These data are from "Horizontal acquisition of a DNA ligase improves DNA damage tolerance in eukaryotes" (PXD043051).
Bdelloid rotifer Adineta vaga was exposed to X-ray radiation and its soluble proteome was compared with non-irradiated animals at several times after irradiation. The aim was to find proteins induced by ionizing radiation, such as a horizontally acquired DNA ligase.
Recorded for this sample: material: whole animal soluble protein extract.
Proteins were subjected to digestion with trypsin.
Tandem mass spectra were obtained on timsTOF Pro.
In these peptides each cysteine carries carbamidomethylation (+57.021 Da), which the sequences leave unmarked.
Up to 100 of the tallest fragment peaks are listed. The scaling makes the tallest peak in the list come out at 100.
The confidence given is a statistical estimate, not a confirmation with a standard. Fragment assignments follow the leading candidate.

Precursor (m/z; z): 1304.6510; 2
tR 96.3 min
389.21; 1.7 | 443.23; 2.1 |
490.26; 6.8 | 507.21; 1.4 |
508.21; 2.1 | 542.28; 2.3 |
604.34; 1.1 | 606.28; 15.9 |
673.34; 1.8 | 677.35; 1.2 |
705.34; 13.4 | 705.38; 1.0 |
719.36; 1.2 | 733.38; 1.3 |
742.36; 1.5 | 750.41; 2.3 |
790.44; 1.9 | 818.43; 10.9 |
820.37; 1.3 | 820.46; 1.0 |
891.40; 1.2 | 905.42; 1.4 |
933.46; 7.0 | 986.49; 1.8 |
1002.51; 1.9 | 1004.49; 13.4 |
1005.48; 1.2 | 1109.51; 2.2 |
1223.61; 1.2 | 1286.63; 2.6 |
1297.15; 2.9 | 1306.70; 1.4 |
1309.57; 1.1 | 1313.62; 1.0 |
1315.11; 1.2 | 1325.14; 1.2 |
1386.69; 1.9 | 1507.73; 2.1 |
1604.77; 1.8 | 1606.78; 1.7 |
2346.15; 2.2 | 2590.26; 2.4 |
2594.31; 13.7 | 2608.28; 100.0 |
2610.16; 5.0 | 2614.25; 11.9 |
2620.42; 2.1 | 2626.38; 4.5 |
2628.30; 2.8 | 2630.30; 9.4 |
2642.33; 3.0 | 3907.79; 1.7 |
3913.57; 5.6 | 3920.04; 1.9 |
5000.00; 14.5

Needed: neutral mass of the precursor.
2607.287 Da, calculated as (m/z − 1.00728) × 2.

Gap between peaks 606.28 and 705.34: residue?
Measured gap 99.06 versus residue mass 99.07: a match to valine (V).

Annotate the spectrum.
389.21 y3 +QNK, 490.26 y4 +T, 750.41 y6 +FL, 1109.51 y9 +DDE, 1507.73 y12 +WVL, 2346.15 y20, 507.21 b4, 606.28 b5 +V, 705.34 b6 +V, 818.43 b7 +I, 933.46 b8 +D, 1004.49 b9 +A, 1386.69 b12 +PWV, 733.38 y6-NH3, 986.49 b9-H2O, 677.35 a6, 2608.28 precursor

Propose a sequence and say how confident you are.
1. YVDEVVIDAPWVLDDEFLTQNK (very high, 99%)

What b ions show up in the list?
b4, b5, b6, b7, b8, b9 and b12.

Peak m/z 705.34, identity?
The peak at m/z 705.34 is assigned to b6, which represents the first 6 residues (YVDEVV), charge 1+.

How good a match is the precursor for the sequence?
Calculated m/z 1304.6445 implies an error of +5.0 ppm.